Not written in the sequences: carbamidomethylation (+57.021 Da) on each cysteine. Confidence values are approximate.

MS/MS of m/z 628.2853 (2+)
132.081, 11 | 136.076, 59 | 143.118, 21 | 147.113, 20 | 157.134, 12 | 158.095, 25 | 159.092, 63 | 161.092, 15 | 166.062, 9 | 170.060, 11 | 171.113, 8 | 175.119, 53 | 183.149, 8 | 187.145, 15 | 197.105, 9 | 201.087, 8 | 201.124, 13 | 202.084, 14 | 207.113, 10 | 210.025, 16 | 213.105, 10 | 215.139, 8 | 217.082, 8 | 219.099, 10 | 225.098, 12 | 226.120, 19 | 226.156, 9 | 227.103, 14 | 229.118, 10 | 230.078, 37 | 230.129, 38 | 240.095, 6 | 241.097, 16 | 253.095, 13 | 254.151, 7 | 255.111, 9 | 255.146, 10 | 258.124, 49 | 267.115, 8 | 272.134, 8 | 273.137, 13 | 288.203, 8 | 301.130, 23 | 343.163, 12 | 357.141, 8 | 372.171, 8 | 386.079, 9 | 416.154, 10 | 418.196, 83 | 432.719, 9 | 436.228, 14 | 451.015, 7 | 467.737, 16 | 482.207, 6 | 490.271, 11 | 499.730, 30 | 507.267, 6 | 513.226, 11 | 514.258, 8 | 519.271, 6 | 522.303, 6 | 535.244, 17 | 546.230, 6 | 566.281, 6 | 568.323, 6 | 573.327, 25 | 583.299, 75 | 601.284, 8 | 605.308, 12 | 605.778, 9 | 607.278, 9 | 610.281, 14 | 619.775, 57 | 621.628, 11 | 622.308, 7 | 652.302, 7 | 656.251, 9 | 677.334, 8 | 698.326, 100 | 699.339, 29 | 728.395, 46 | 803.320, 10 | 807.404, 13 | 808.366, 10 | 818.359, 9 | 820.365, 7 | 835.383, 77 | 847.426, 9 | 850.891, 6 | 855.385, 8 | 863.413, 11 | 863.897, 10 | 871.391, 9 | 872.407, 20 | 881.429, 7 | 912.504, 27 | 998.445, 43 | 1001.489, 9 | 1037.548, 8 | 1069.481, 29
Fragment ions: y1+ 175.119, y3+ 436.228, y4+ 583.299, y5+ 698.326, y6+ 835.383, y6++ 418.196, y7+ 998.445, y7++ 499.730, y8+ 1069.481, y8++ 535.244, b2+ 258.124, y1-NH3+ 158.095, y2-NH3+ 272.134, y6-NH3+ 818.359, a2+ 230.129, parent-NH3++ 619.775, internal-HD-CO 225.098, internal-HD 253.095, internal-YH-CO 273.137, internal-YH 301.130, internal-YHD 416.154, imm(Y) 136.076, imm(W) 159.092
Top hit: WAYHDFFNR
Estimated probability: 0.99
Mods: none
Elemental formula: C61H74N16O14
Theoretical neutral mass: 1254.5570 Da
Mass error: -0.8 ppm
Share of listed intensity explained: 50%
From protein: Unconventional myosin-Vb (MYO5B, Q9ULV0)
Precursor neutral mass: 1254.556 Da

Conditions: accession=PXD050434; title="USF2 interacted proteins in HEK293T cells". Species of origin: Homo sapiens. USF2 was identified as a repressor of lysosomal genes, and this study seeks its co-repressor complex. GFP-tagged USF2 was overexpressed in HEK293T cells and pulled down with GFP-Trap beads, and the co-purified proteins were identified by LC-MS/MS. The sample: strain: HEK293T; material: cells; genotype: overexpression of GFP-USF2; treatment: GFP-Trap pull-down (bait GFP-USF2); extract: GFP-Trap eluate. Protease: trypsin. Instrument: Orbitrap Exploris 240; fragmentation: HCD.